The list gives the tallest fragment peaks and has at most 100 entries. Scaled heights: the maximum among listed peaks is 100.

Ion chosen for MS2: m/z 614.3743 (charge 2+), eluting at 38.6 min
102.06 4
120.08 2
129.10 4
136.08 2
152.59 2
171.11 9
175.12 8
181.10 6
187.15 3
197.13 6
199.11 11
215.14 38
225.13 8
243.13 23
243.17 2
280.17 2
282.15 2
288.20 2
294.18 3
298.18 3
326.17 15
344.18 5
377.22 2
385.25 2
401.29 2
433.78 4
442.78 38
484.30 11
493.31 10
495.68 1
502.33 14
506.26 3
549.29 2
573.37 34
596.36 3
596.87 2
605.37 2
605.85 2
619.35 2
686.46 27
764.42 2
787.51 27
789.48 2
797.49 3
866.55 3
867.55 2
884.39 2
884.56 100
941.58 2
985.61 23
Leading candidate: ELTPTLATLLR (confidence 99%)
Mods: none
Chemical formula: C55H98N14O17
Calculated monoisotopic mass: 1226.7234 Da
Error: +8.6 ppm
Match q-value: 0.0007
Protein: 2Fe-2S iron-sulfur cluster binding domain-containing protein (SAMN02745219_03088, A0A1M6L940)
Order taken from the database: E1-L2
Fragment assignments: 884.56 y8; 215.14 a2; 442.78 y8++; 573.37 y5; 787.51 y7; 686.46 y6; 243.13 b2; 985.61 y9; 326.17 b3-H2O; 502.33 y4; 199.11 internal TP; 484.30 y9-H2O++; 493.31 y9++; 171.11 internal TP-CO; 175.12 y1; 225.13 b2-H2O; 181.10 internal TP-H2O; 344.18 b3; 433.78 y8-H2O++; 102.06 a1; 866.55 y8-H2O; 385.25 y7-H2O++; 288.20 y2; 867.55 y8-NH3; 605.85 precursor-NH3++; 401.29 y3; 605.37 precursor-H2O++

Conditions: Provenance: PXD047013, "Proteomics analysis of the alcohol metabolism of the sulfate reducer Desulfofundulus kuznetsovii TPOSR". Material from Desulfofundulus sp. TPOSR was analysed. Recorded for this sample: strain: TPOSR (DSM 110707); genome: GCF_011393055.1; material: cells; treatment: lactate (20 mM) as electron donor; time: mid-exponential phase. The digesting enzyme was trypsin. Acquisition: HCD on Orbitrap Exploris 480.